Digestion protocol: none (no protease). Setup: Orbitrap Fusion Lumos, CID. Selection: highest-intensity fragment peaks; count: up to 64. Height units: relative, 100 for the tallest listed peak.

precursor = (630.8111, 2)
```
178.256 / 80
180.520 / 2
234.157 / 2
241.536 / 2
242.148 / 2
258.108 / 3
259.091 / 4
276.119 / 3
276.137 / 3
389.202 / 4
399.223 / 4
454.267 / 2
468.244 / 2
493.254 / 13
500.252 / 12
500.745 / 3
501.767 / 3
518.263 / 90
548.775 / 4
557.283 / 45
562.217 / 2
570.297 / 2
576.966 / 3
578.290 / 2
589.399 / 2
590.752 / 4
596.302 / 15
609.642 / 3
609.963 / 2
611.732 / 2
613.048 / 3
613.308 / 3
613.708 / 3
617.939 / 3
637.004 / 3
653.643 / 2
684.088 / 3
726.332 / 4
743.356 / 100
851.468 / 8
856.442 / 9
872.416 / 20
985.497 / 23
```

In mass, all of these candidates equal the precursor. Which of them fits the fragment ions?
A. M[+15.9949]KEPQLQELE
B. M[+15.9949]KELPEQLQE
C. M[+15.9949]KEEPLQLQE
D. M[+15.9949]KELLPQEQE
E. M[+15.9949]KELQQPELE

B
b and y ions that find a matching peak: 5 for A, 10 for B, 8 for C, 8 for D and 7 for E.

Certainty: 99%
What each peak is: 242.148 QL internal | 258.108 y2-H2O | 259.091 y2-NH3 | 276.119 y2 | 276.137 b2 | 389.202 y3 | 454.267 b4-CH4SO | 468.244 LPEQ internal | 493.254 b8++ | 500.252 b4-H2O | 518.263 b4 | 548.775 b9-NH3++ | 557.283 b9++ | 596.302 PEQLQ internal | 726.332 y6-NH3 | 743.356 y6 | 856.442 y7 | 872.416 b7 | 985.497 b8